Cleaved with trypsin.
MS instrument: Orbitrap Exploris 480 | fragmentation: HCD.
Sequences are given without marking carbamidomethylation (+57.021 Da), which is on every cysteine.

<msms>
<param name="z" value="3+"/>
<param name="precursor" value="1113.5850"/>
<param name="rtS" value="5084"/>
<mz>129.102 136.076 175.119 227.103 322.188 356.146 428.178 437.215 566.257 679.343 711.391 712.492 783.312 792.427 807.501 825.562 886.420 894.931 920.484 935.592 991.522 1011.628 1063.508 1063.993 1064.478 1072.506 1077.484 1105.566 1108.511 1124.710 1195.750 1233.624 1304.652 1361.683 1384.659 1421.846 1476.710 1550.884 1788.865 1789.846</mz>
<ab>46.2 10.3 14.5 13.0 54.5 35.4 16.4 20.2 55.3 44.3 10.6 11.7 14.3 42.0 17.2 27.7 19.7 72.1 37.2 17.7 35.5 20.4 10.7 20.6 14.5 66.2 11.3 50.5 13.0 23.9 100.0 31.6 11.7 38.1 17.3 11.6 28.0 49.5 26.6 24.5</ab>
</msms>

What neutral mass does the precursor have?
3337.733 Da; that is (m/z − 1.00728) times 3.

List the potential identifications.
* FLKPLLIGELAPEEPSQDGAQNAQLIEDFR (very high, 99%)

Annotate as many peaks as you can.
y1: 175.119
int. PE: 227.103
y2: 322.188
int. PEE: 356.146
int. PSQD: 428.178
y3: 437.215
y4: 566.257
y5: 679.343
y6: 792.427
b7: 825.562
y16-NH3 2+: 886.420
y16 2+: 894.931
y7: 920.484
y8: 991.522
b9: 1011.628
y19-NH3 2+: 1063.993
y19 2+: 1072.506
y9: 1105.566
b10: 1124.710
b11: 1195.750
y10: 1233.624
y11: 1304.652
y12: 1361.683
b13: 1421.846
y13: 1476.710
b14: 1550.884
y16: 1788.865

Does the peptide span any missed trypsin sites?
No missed sites.